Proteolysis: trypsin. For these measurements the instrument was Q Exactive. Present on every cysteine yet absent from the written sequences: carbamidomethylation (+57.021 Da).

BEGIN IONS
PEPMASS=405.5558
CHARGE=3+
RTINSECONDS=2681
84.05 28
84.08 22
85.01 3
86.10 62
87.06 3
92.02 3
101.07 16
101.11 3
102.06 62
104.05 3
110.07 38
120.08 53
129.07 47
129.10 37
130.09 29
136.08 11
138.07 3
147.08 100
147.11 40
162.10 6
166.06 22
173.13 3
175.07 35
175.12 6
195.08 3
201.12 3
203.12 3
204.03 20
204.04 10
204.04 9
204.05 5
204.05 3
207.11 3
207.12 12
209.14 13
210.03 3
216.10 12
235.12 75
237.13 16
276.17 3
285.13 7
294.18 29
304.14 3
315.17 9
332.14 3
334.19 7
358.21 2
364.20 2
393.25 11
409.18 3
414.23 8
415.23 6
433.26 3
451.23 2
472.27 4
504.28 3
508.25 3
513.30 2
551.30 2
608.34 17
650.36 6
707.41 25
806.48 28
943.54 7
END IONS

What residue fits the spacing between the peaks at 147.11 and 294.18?
A residue mass of 147.07, that of phenylalanine (F), matches the observed gap of 147.07.

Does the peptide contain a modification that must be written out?
No, there is none to report.

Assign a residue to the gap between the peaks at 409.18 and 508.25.
For a gap of 99.07, the match is valine (V), with residue mass 99.07.

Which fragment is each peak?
{"a2": 147.08, "internal PH": 235.12, "F immonium": 120.08, "y1": 147.11, "H immonium": 110.07, "y1-H2O": 129.10, "b2": 175.07, "y1-NH3": 130.09, "y2": 294.18, "Q-NH3 immonium": 84.05, "y7": 806.48, "y6": 707.41, "K-NH3 immonium": 84.08, "y5": 608.34, "Q immonium": 101.07, "internal HV": 237.13, "internal HV-CO": 209.14, "internal PH-CO": 207.12, "internal SQ": 216.10, "y3": 393.25, "internal VSQ": 315.17, "internal VVSQ": 414.23, "y8": 943.54, "internal PHV": 334.19, "y8(2+)": 472.27, "K immonium": 101.11, "internal PHVV": 433.26, "b4": 409.18, "b5": 508.25, "y4-NH3": 504.28, "y2-H2O": 276.17}

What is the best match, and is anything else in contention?
1. SSPHVVSQVFK [almost certain, 99%]

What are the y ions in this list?
y1, y2, y3, y5, y6, y7 and y8.

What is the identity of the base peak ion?
The signal at m/z 147.08 is annotated a2: the first 2 residues (SS), charge 1+, minus CO.

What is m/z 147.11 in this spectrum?
m/z 147.11, ion y1, the last residue (K), charge 1+.

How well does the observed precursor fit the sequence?
The expected m/z is 405.5558, making the error 0.0 ppm.